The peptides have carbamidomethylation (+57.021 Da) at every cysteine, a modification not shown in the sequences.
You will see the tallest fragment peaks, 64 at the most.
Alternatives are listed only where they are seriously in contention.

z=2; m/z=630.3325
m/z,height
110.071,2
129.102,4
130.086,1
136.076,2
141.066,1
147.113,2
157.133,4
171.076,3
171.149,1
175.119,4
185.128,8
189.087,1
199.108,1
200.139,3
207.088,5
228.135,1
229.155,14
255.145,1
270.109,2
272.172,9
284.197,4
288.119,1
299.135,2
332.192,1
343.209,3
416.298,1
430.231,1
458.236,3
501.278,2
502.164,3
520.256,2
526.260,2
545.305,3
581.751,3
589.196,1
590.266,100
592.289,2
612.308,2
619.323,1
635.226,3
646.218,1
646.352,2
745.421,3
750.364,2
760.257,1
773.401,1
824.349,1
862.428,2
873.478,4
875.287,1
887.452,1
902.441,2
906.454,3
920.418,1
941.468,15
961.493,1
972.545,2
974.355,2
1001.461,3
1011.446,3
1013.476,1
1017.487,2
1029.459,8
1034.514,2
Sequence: GTEVQVDDIKR (confidence 0.90)
Molecular formula: C52H90N16O20 | Calculated mass: 1258.6517 Da | Bond coverage: 6 of 10 | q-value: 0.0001 | Protein match: RuvB-like 2 (Ruvbl2, Q9WTM5) | Species: Mus musculus | Measured neutral mass: 1258.650 Da
Annotated peaks:
- y_7, 873.478
- y_1, 175.119
- y_6, 745.421
- y_5, 646.352
- b_3-H2O, 270.109
- y_8, 972.545
- y_3, 416.298
- b_3, 288.119
- b_2-H2O, 141.066

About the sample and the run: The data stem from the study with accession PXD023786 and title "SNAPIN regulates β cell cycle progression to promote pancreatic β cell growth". Sample species: Mus musculus. Recorded for this sample: strain: Min6; material: pancreatic beta cell line cells; treatment: anti-Flag pull-down; extract: Flag immunoprecipitation eluate. Digestion was done with trypsin. Spectra were acquired by HCD fragmentation; the instrument was Orbitrap Fusion Lumos.